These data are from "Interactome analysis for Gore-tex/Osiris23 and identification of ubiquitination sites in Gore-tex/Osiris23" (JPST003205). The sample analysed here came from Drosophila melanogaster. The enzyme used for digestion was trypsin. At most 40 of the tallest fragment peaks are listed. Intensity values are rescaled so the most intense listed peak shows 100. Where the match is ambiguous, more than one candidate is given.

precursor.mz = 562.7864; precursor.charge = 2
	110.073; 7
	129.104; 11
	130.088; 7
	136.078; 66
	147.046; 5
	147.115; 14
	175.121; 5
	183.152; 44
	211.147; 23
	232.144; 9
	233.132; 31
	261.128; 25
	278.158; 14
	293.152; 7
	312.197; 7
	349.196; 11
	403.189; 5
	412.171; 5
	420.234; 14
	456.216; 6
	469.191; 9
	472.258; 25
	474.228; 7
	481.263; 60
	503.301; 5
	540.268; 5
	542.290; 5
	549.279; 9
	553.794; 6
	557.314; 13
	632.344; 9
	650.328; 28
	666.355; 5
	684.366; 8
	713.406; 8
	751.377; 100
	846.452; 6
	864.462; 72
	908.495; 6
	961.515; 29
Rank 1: YPLTTEAAMK [secure, 99%]
Modified residues: none
Molecular formula: C50H81N11O16S
Explained intensity: 84%
Cleavages seen: 9 of 9
Protein's organism: Drosophila melanogaster
Neutral mass: 1123.558 Da
Order not fixed by the main ion series: none
Peak identities: 129.104 = y1-18, 130.088 = y1-17, 136.078 = immonium Y, 147.115 = y1, 183.152 = PL-28 internal, 211.147 = PL internal, 233.132 = a2, 261.128 = b2, 278.158 = y2, 312.197 = PLT internal, 349.196 = y3, 403.189 = TTEA internal, 420.234 = y4, 472.258 = y9-18(2+), 481.263 = y9(2+), 542.290 = PLTTE internal, 549.279 = y5, 553.794 = prec-18(2+), 650.328 = y6, 751.377 = y7, 846.452 = y8-18, 864.462 = y8, 961.515 = y9